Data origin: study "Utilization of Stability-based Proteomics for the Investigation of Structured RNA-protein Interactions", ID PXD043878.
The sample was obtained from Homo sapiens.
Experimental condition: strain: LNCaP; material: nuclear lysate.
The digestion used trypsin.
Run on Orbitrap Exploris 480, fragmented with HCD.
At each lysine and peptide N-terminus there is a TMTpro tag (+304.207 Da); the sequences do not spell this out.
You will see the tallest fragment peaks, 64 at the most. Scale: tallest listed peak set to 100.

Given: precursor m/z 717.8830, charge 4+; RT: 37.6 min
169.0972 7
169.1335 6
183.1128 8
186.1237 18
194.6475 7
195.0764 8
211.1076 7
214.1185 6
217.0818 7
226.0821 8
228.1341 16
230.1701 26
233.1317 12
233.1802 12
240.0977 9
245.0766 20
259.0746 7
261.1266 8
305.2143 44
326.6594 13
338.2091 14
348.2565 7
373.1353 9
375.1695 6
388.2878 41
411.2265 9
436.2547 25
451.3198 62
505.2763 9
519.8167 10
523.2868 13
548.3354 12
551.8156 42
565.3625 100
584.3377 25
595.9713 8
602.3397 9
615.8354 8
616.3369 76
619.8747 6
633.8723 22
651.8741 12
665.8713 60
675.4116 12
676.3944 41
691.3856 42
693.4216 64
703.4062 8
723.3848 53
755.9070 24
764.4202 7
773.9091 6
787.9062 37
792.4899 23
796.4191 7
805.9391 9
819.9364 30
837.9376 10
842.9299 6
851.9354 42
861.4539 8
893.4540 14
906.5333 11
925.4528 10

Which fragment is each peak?
186.1237 (int. NV-CO) | 214.1185 (int. NV) | 217.0818 (int. DE-CO) | 228.1341 (int. LN) | 233.1317 (int. M[Oxidation]L-CO) | 245.0766 (int. DE) | 261.1266 (int. M[Oxidation]L) | 305.2143 (cleaved tag) | 373.1353 (int. DEQ) | 375.1695 (int. M[Oxidation]LN) | 436.2547 (b1) | 451.3198 (y1) | 505.2763 (b2-H2O) | 523.2868 (b2) | 548.3354 (y2-NH3) | 551.8156 (b4++) | 565.3625 (y2) | 616.3369 (b5++) | 665.8713 (b6++) | 675.4116 (y3-H2O) | 676.3944 (y3-NH3) | 693.4216 (y3) | 723.3848 (b7++) | 787.9062 (b8++) | 792.4899 (y4) | 796.4191 (int. SM[Oxidation]KE) | 842.9299 (b9-H2O++) | 851.9354 (b9++) | 906.5333 (y5) | 925.4528 (b10++)

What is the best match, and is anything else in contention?
MSM[Oxidation]KEVDEQM[Oxidation]LNVQNK (very high)